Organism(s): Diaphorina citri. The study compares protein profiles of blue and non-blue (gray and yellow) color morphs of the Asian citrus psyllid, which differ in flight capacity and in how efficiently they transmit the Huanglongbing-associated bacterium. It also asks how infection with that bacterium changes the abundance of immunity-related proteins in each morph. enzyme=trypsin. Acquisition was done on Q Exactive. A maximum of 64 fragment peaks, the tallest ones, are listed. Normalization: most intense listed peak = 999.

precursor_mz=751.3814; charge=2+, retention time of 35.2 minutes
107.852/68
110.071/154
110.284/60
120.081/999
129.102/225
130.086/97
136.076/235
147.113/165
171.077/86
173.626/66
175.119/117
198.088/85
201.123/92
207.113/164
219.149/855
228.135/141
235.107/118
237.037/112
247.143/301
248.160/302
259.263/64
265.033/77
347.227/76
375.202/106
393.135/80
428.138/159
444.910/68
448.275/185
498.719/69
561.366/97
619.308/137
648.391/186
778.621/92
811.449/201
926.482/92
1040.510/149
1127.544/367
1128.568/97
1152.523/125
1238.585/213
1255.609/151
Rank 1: FVQSNDYSLTVTK 99%
Monoisotopic mass: 1500.7460 Da; Error: +1.5 ppm; Backbone bonds with an ion: 11 of 12; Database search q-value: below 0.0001; Protein match: Neuroglian (LOC103520155, A0A3Q0JK35); Residues: 586-598; Species: Diaphorina citri; Stretches of unproven order: F1-V2
Peak annotations: {"120.08": "imm. F", "129.10": "y1-H2O", "130.09": "y1-NH3", "136.08": "imm. Y", "147.11": "y1", "201.12": "internal SL", "219.15": "a2", "228.14": "internal VQ", "247.14": "b2", "248.16": "y2", "347.23": "y3", "375.20": "b3", "448.28": "y4", "561.37": "y5", "619.31": "y11-H2O^2", "648.39": "y6", "811.45": "y7", "926.48": "y8", "1040.51": "y9", "1127.54": "y10", "1238.59": "y11-NH3", "1255.61": "y11"}